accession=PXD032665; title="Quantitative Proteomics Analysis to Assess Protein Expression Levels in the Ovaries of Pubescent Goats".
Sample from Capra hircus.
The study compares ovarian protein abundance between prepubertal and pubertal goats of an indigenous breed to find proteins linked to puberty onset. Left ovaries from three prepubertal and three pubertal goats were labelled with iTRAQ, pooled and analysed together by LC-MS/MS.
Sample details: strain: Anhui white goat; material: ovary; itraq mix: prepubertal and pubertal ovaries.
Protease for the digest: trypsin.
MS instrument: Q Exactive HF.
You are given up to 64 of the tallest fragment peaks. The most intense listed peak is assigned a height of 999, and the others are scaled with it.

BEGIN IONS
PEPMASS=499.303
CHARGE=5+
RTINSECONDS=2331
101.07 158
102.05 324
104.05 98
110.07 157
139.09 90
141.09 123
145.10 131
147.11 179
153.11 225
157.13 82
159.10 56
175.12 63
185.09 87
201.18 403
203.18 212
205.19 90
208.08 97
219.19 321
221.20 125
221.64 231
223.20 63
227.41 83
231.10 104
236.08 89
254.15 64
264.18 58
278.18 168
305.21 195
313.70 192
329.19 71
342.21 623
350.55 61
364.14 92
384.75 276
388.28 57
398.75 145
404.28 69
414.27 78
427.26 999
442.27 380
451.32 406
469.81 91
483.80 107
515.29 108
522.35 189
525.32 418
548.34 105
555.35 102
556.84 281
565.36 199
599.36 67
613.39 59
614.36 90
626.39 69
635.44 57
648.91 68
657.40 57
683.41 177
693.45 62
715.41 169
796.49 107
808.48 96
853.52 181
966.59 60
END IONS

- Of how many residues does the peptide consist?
  Peptide length = 15 residues.

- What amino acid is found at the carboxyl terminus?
  The residue is lysine (K).

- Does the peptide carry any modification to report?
  Yes. Present: an iTRAQ 8-plex tag on the N-terminus, an iTRAQ 8-plex tag on K13 and an iTRAQ 8-plex tag on K15.

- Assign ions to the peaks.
  102.05 imm. E | 110.07 imm. H | 221.64 b1++ | 231.10 internal TE | 278.18 b2++ | 305.21 intact tag | 313.70 b3++ | 342.21 b4++ | 398.75 b5++ | 414.27 a1+ | 427.26 b6++ | 442.27 b1+ | 451.32 y1+ | 483.80 b7++ | 525.32 b8-H2O++ | 548.34 y2-NH3+ | 555.35 b2+ | 556.84 y4++ | 565.36 y2+ | 613.39 y5++ | 626.39 b3+ | 648.91 y6++ | 683.41 b4+ | 796.49 b5+ | 853.52 b6+ | 966.59 b7+

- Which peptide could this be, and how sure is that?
  (itraq8)-HLAGLGLTEAIDK(itraq8)NK(itraq8)
Estimated confidence: 99%
Next best: nothing close

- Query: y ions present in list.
  y1, y2, y4, y5 and y6.

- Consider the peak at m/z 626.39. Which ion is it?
  m/z 626.39 is due to b3+, that is, the first 3 residues (HLA), charge 1+.